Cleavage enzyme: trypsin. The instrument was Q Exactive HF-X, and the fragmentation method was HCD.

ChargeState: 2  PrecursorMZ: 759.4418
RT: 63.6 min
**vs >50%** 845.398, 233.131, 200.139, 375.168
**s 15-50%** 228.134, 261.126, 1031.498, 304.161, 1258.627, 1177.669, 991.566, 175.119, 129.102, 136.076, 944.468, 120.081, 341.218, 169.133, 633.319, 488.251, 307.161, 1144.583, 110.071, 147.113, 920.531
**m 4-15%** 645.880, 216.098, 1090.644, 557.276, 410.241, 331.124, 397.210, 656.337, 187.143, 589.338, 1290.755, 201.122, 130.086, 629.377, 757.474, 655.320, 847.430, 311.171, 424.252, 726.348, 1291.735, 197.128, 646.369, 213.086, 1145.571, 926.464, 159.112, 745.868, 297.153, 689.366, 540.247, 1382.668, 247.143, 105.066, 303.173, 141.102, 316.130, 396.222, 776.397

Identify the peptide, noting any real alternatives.
NLLSVAYKNVIGAR - 99%

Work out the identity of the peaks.
136.076 Imm-Y; 175.119 y1; 200.139 a2; 228.134 b2; 341.218 b3; 410.241 b4-H2O; 589.338 y11++; 629.377 y6; 645.880 y12++; 757.474 y7; 920.531 y8; 991.566 y9; 1090.644 y10; 1177.669 y11; 1290.755 y12
Probably co-isolated: M(ox)INLSVPDTIDER (2+, m/z 759.88): 261.126 b2; 304.161 y2; 375.168 b3; 488.251 b4; 633.319 y5; 845.398 y7; 944.468 y8; 1031.498 y9; 1144.583 y10; 1258.627 y11